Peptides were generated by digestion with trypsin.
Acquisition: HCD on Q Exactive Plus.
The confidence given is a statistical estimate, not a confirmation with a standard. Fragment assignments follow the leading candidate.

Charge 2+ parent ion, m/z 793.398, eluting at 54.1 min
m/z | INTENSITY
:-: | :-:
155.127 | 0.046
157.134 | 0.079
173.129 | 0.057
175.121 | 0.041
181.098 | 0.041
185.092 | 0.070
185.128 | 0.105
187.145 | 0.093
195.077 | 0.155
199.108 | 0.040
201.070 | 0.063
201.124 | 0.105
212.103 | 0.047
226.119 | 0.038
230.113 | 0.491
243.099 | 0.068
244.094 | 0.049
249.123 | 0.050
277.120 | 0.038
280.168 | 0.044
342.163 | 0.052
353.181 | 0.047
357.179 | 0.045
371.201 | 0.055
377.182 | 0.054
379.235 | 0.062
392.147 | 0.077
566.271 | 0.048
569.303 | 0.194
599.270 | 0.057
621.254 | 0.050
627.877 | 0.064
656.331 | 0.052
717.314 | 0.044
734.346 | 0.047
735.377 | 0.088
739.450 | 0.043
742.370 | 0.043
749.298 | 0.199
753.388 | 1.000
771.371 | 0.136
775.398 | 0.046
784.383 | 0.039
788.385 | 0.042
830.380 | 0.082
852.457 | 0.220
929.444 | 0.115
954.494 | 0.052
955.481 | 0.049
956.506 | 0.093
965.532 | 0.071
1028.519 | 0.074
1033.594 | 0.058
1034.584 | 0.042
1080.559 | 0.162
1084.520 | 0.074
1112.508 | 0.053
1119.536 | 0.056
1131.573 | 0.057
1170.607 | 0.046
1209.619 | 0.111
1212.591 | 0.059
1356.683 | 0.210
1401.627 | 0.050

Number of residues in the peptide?
It contains 14 residues.

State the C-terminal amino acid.
Lysine, i.e. K.

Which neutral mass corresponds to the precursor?
The m/z less the proton mass (1.00728), all multiplied by 2, is 1584.781 Da.

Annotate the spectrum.
155.13 [y1 +K[Label:13C(6)15N(2)]]; 371.20 [y3 +SE]; 569.30 [y5 +PT]; 656.33 [y6 +S]; 753.39 [y7 +P]; 852.46 [y8 +V]; 965.53 [y9 +L]; 1080.56 [y10 +D]; 1209.62 [y11 +E]; 1356.68 [y12 +F]; 230.11 [b2 +TQ]; 377.18 [b3 +F]; 621.25 [b5 +ED]; 734.35 [b6 +L]; 735.38 [y7-H2O]; 212.10 [b2-H2O]; 717.31 [b6-NH3]; 784.38 [prec-H2O(2+)]; 181.10 [internal PT-H2O]; 185.09 [internal PS]; 199.11 [internal PT]; 249.12 [internal FE-CO]; 277.12 [internal FE]; 392.15 [internal FED]; 599.27 [internal PSPTSE]

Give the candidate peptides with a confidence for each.
TQFEDLVPSPTSEK[Label:13C(6)15N(2)]
Probability correct: 99%